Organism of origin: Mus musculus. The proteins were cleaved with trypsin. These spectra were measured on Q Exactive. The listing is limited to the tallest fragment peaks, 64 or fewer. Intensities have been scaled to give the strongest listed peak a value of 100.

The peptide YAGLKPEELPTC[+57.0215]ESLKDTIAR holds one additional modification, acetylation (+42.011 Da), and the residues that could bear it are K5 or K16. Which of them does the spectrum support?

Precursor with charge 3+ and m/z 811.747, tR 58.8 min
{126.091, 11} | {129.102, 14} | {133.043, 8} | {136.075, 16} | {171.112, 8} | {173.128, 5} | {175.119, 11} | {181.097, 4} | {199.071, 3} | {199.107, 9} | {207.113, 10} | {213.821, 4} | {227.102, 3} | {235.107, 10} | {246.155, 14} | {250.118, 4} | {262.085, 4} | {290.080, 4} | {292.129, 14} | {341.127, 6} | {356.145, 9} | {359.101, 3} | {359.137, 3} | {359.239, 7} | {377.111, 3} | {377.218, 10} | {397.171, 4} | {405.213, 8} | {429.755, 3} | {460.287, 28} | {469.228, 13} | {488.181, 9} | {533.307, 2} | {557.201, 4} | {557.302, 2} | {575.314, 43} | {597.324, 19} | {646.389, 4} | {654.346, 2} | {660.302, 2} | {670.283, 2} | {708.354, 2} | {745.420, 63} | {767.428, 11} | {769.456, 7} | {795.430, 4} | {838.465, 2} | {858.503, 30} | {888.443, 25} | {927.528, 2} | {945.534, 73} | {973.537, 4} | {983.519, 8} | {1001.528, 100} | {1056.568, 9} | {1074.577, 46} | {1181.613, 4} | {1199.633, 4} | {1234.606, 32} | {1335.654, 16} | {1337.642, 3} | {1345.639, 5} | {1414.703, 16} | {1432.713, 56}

The residue carrying it is K16: YAGLKPEELPTC[+57.0215]ESLK[+42.0106]DTIAR. Compatible with y(6) at 745.420, y(8) at 945.534 and b(9) at 1001.528: K16. Not compatible: K5.

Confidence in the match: almost certain, 99%
Peaks accounted for: b(9) 1001.53, y(8) 945.53, y(6) 745.42, y(12) 1432.71, y(9) 1074.58, y(5) 575.31, y(10) 1234.61, y(7) 858.50, y(4) 460.29, b(8) 888.44, y(12)-H2O 1414.70, y(11) 1335.65, imm(Y) 136.08, y(2) 246.16, b(3) 292.13, int. PEEL 469.23, imm(K(ac)-NH3) 126.09, y(1) 175.12, a(2) 207.11, a(4) 377.22, b(2) 235.11, int. PEE 356.15, int. PT 199.11, y(9)-H2O 1056.57, int. PTC[+57.0215]E 488.18, int. GL 171.11, b(4) 405.21, b(9)-H2O 983.52, imm(C(cam)) 133.04, y(3) 359.24, int. PTC[+57.0215]-H2O 341.13, a(9) 973.54, b(11)-H2O 1181.61, int. C[+57.0215]E 290.08, int. TC[+57.0215] 262.09, b(11) 1199.63, int. PT-H2O 181.10, int. PTC[+57.0215] 359.14, int. PE 227.10, int. C[+57.0215]ES-H2O 359.10, y(7)++ 429.76, int. C[+57.0215]ES 377.11, b(5) 533.31, y(8)-H2O 927.53, y(5)-H2O 557.30